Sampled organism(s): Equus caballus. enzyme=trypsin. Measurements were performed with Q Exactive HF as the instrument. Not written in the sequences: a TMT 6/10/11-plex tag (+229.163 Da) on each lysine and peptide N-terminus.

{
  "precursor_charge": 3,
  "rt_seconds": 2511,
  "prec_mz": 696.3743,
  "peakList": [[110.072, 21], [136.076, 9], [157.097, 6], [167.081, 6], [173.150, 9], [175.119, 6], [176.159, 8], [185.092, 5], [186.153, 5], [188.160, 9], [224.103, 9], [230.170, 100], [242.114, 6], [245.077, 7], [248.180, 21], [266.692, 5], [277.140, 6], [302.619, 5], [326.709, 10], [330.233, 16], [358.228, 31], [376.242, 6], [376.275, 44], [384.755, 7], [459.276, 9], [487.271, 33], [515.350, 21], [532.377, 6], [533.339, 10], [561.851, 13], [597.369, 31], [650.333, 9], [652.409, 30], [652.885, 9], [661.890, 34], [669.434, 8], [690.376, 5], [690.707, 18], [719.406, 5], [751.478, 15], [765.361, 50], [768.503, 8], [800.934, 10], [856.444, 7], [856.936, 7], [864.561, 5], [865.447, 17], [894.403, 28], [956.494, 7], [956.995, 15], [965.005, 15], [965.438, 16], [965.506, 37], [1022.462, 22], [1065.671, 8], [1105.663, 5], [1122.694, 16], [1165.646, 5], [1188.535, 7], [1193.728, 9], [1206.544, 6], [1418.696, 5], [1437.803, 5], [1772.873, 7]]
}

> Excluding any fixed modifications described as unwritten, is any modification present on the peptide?
No, nothing to report.

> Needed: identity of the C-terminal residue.
Lysine, K.

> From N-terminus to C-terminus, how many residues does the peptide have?
Residue count: 14.

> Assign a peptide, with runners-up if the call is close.
QEYDEAGPSIVHRK - 99%

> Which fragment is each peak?
110.072 [imm. H] | 136.076 [imm. Y] | 157.097 [internal PS-28] | 167.081 [internal PS-18] | 185.092 [internal PS] | 224.103 [internal GPS-18] | 230.170 [tag ion] | 242.114 [internal GPS] | 245.077 [internal DE] | 266.692 [y2^2+] | 326.709 [y3-17^2+] | 330.233 [a1] | 358.228 [b1] | 376.242 [y4-17^2+] | 376.275 [y1] | 384.755 [y4^2+] | 459.276 [a2] | 487.271 [b2] | 515.350 [y2-17] | 532.377 [y2] | 533.339 [y7^2+] | 561.851 [y8^2+] | 597.369 [y9^2+] | 650.333 [b3] | 652.409 [y3-17] | 652.885 [y10-18^2+] | 661.890 [y10^2+] | 669.434 [y3] | 690.376 [precursor-18^3+] | 690.707 [precursor-17^3+] | 719.406 [y11^2+] | 751.478 [y4-17] | 765.361 [b4] | 768.503 [y4] | 800.934 [y12^2+] | 856.936 [y13-17^2+] | 864.561 [y5-17] | 894.403 [b5] | 965.438 [b6] | 1022.462 [b7] | 1065.671 [y7] | 1105.663 [y8-17] | 1122.694 [y8] | 1188.535 [b9-18] | 1193.728 [y9] | 1206.544 [b9] | 1418.696 [b11] | 1437.803 [y11]

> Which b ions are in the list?
b1, b2, b3, b4, b5, b6, b7, b9 and b11.

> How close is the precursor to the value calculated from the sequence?
With a calculated m/z of 696.3810, the error comes to -9.7 ppm.

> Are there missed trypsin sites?
Yes; the enzyme missed 1, after R13.

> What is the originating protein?
Actin alpha 2, smooth muscle (ACTA2, A0A3Q2GRY2), residues 381 to 394; number of other genes with the same peptide: 3.